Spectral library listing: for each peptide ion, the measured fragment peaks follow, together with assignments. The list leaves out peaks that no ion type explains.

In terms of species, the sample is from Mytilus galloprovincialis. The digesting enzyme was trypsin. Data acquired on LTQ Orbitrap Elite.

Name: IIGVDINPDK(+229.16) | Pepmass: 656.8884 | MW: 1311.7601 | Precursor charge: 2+
Product m/z;INTENSITY;ion
199.180;839;a2
227.175;369;b2
230.170;693;tag ion
272.124;277;GVD internal
284.197;320;b3
376.275;615;y1
385.208;186;IGVD internal
474.277;46;y2-NH3
491.303;171;y2
498.293;50;b5
588.356;1000;y3
685.373;78;y4-NH3
702.396;417;y4
815.481;59;y5
930.511;101;y6
1086.591;112;y8
END
Estimated probability: 99%